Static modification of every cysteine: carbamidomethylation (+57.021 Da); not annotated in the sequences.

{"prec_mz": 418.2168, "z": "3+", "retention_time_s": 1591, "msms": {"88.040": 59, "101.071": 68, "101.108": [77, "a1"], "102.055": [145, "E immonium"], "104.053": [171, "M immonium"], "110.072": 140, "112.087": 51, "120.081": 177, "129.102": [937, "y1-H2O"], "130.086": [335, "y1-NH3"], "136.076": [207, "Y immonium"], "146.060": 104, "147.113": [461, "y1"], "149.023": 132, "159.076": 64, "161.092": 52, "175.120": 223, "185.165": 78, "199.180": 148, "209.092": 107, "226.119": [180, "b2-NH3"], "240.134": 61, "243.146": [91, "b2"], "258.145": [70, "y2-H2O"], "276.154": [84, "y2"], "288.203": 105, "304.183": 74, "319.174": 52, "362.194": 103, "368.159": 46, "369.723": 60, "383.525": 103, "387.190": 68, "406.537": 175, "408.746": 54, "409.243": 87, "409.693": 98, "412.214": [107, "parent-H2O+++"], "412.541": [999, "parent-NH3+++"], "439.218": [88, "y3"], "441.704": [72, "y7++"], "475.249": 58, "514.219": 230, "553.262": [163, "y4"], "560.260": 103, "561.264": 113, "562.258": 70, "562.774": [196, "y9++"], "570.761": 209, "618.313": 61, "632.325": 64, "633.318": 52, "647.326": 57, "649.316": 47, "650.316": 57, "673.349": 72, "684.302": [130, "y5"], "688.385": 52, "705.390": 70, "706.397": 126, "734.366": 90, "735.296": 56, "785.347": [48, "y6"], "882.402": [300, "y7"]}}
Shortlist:
- KNKPTMNYEK | 0.99
Modifications: none | Chemical formula: C54H89N15O17S | Theoretical neutral mass: 1251.6282 Da | Explained intensity: 54% | Observed mass: 1251.629 Da

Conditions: The sample material stems from Homo sapiens. Conditions of this sample: material: glioblastoma cell line cells. The experiment used HCD for fragmentation.